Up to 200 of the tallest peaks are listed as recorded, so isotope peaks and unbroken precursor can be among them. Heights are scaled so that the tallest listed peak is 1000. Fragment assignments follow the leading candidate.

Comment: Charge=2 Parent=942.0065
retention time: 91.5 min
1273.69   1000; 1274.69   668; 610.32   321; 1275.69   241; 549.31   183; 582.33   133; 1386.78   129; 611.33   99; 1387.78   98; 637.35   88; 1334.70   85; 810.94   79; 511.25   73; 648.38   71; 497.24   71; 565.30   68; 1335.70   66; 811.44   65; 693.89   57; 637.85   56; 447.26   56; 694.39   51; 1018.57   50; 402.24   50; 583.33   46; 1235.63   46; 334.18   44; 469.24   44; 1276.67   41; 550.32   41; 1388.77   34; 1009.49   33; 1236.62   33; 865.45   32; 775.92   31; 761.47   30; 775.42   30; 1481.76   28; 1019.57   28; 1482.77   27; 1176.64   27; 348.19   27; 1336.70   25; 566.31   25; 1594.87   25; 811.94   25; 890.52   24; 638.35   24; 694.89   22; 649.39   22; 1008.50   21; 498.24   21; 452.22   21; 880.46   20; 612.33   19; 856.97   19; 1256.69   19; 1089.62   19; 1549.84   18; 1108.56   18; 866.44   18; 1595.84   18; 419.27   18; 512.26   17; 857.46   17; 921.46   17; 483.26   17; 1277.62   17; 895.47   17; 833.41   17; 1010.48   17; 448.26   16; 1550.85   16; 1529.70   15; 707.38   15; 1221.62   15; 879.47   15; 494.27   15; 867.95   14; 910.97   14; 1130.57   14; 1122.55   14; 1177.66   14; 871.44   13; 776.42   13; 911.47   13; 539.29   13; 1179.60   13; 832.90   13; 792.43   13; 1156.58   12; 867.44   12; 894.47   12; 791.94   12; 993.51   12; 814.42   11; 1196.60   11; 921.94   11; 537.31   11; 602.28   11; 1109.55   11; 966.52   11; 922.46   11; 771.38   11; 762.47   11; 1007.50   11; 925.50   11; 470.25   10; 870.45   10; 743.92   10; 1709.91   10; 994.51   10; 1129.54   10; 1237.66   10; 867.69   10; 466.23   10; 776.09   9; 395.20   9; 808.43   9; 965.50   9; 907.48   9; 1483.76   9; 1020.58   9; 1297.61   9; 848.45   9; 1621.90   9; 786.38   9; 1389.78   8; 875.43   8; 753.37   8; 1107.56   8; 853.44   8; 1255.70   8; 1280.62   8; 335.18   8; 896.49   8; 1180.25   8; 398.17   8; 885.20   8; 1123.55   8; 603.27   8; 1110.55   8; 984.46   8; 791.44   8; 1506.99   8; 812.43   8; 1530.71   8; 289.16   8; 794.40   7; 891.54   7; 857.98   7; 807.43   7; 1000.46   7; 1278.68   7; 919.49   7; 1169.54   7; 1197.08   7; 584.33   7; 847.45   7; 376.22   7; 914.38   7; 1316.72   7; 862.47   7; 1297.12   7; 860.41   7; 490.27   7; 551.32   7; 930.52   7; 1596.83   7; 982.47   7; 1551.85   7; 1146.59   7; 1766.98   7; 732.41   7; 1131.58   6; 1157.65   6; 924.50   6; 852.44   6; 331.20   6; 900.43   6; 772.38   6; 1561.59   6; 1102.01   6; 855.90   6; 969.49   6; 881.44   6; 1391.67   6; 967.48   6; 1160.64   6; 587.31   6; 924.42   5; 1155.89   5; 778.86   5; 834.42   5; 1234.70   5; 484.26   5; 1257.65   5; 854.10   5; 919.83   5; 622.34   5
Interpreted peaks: y3 402.24; y4 549.31; y5 648.38; y6 761.47; y7 890.52; y8 1018.57; y10 1176.64; y11 1273.69; y11²⁺ 637.35; y12 1386.78; y12²⁺ 693.89; y13 1549.84; y13²⁺ 775.42; y14²⁺ 810.94; b3 334.18; b4 497.24; b5 610.32; b6 707.38; b7 794.40; b8 865.45; b9 993.51; b10 1122.55; b11 1235.63; b12 1334.70; b13 1481.76; b14 1594.87; a4 469.24; a5 582.33; int AYL 348.19; int VAYL 447.26; b3 isotope 335.18; int VAYL isotope 448.26; a4 isotope 470.25; b4 isotope 498.24; y4 isotope 550.32; y4 2nd isotope 551.32; a5 isotope 583.33; a5 2nd isotope 584.33; b5 isotope 611.33; b5 2nd isotope 612.33; y11²⁺ isotope 637.85; y11²⁺ 2nd isotope 638.35; y12²⁺ isotope 694.39; y12²⁺ 2nd isotope 694.89; y6 isotope 762.47; y13²⁺ isotope 775.92; y13²⁺ 2nd isotope 776.42; y14²⁺ isotope 811.44; y14²⁺ 2nd isotope 811.94; b8 isotope 866.44; b9 isotope 994.51; y8 isotope 1019.57; y8 2nd isotope 1020.58; b10 isotope 1123.55; y11 isotope 1274.69; y11 2nd isotope 1275.69; b12 isotope 1335.70; b12 2nd isotope 1336.70; y12 isotope 1387.78; y12 2nd isotope 1388.77; y12 3rd isotope 1389.78; b13 isotope 1482.77; y13 isotope 1550.85; y13 2nd isotope 1551.85
Call: YVAYLPSAQEIVFLNR
Confidence in the match: very strong
Alternative assignments: none in contention
Monoisotopic mass: 1881.9989 Da
Precursor error: -0.2 ppm
Share of listed intensity explained: 75%
Bond coverage: 13 of 15
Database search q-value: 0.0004
Order not shown by the fragments: Y1-V2, N15-R16

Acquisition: Recorded for this sample: organism: acid mine drainage microbial community; material: biofilm; time: time point 0; setting: laboratory bioreactor, 40 °C, aerobic. The protease here was trypsin. The mass spectrometer used was LTQ Orbitrap Velos, with CID as the fragmentation method.